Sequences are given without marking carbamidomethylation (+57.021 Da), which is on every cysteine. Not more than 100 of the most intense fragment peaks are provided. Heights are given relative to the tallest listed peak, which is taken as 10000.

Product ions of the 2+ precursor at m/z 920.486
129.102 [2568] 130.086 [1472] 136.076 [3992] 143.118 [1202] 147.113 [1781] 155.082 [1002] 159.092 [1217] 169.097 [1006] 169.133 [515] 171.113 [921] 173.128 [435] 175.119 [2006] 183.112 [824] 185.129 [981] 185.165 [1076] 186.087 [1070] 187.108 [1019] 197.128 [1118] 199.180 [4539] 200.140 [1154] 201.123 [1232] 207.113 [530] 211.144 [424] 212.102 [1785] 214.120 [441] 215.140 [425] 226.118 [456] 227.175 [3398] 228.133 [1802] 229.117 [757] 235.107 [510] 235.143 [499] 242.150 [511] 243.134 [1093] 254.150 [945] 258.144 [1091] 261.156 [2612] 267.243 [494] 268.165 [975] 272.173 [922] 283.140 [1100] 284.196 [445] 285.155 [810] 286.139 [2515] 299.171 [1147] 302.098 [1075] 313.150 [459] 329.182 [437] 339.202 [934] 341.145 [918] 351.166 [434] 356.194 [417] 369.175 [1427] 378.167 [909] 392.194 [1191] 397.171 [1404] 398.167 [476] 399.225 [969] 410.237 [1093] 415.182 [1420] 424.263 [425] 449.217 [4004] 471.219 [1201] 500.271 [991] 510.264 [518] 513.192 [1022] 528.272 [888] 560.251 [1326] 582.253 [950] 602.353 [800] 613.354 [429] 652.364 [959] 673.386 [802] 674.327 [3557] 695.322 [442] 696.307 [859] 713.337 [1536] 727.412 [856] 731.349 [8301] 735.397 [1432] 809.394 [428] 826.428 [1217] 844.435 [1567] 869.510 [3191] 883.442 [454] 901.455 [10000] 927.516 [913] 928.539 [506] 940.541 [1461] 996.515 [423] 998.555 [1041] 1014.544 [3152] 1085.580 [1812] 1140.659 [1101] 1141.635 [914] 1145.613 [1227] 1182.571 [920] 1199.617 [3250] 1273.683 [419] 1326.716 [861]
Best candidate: LLEDGINAIGLGPQGMGGK - 0.99
Modified residues: none
Calculated monoisotopic mass: 1838.9560 Da
Explained intensity: 58%
Bond coverage: 13 of 18
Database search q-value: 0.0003
Observed mass: 1838.957 Da
Peak annotations:
129.10: y1-H2O
130.09: y1-NH3
143.12: GI-CO internal
147.11: y1
155.08: GP internal
171.11: GI internal
185.13: AI internal
186.09: NA internal
187.11: y2-NH3
199.18: a2
200.14: IN-CO internal
215.14: LE-CO internal
226.12: PQ internal
227.18: b2
228.13: IN internal
242.15: AIG internal
243.13: LE internal
261.16: y3
268.17: LGP internal
283.14: GPQ internal
284.20: IGL internal
285.16: GIN internal
286.14: DGI internal
299.17: INA internal
302.10: EDG internal
356.19: GINA internal
392.19: y4
415.18: LEDG internal
449.22: y5
500.27: a5
528.27: b5
560.25: y6-NH3
674.33: y7
731.35: y8
826.43: b8
844.44: y9
901.46: y10
1014.54: y11
1085.58: y12
1199.62: y13

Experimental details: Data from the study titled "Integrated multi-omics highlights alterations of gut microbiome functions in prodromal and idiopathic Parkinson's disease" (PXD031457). Enzymatic digestion was performed using trypsin. Instrument: Q Exactive HF.